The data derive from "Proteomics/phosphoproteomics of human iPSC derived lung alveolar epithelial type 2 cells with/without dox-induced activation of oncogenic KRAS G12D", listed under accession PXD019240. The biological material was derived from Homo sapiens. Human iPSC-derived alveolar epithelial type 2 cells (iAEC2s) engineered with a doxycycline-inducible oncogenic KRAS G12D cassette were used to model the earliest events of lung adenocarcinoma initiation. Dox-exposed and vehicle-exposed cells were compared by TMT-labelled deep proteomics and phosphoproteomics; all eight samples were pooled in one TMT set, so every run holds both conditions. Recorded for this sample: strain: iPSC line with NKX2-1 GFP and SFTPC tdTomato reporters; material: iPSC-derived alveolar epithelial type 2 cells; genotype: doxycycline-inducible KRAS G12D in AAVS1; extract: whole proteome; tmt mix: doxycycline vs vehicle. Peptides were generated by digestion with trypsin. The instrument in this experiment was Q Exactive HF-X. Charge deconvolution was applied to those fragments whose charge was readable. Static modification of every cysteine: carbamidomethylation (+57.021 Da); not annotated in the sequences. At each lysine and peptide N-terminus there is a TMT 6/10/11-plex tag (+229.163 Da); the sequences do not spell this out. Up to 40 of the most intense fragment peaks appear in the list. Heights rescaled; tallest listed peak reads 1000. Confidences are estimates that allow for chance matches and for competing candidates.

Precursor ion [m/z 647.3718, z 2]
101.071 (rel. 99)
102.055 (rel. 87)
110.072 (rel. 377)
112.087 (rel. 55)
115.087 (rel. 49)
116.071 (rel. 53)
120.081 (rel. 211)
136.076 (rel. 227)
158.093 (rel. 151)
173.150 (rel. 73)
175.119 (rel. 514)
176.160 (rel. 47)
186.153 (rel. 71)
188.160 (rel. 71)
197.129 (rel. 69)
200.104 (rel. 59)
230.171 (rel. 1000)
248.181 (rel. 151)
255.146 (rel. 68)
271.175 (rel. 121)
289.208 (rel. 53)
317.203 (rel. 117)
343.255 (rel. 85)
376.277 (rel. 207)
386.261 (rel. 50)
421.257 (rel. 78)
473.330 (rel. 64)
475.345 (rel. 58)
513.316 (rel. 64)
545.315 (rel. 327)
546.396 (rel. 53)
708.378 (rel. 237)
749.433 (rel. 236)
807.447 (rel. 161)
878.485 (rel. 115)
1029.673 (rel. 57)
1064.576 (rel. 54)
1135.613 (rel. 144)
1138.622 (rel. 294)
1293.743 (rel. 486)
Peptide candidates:
#1 SLDYVAQLR [confident]
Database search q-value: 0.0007; Species: Homo sapiens; Measured neutral mass: 1292.729 Da; Residues the ladder does not order: L2-D3, Q7-L8
Explained peaks:
175.119  y1
749.433  y6
317.203  b1
545.315  b3
708.378  b4
807.447  b5
878.485  b6
158.093  y1-NH3
271.175  y2-NH3
289.208  a1
1293.743  precursor
101.071  imm(Q)
112.087  imm(R-NH3)
136.076  imm(Y)
230.171  whole tag